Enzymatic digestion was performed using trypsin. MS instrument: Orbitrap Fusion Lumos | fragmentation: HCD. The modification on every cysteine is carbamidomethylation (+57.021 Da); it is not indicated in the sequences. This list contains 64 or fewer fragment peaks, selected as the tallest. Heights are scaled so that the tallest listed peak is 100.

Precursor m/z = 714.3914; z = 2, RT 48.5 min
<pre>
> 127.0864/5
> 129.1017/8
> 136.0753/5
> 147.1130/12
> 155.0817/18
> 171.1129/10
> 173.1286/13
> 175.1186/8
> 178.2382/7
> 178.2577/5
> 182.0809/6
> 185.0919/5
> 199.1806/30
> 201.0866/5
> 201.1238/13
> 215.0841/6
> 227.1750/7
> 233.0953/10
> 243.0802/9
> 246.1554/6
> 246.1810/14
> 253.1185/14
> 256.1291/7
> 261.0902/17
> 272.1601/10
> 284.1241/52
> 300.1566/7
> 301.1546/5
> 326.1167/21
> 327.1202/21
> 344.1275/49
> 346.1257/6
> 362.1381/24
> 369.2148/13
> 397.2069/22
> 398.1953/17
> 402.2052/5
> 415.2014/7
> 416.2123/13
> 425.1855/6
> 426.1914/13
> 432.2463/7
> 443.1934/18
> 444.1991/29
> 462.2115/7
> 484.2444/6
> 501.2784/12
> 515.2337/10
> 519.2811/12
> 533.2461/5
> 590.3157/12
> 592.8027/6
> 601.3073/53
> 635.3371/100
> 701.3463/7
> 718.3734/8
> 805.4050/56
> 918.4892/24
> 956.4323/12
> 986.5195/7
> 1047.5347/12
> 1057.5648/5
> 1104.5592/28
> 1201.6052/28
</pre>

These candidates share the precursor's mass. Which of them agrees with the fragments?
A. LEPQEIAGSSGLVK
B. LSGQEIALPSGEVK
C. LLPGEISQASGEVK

C, which is LLPGEISQASGEVK. b and y ions that find a matching peak: 2 for A, 5 for B and 13 for C.

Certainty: 0.99
Ion assignments: 129.10 [y1-H2O], 147.11 [y1], 199.18 [a2], 227.18 [b2], 246.18 [y2], 284.12 [int PGE], 300.16 [int GEI], 397.21 [int LPGE], 432.25 [y4], 484.24 [int PGEIS], 519.28 [y5], 590.32 [y6], 601.31 [y12²⁺], 701.35 [y7-NH3], 718.37 [y7], 805.41 [y8], 918.49 [y9], 1047.53 [y10], 1104.56 [y11], 1201.61 [y12]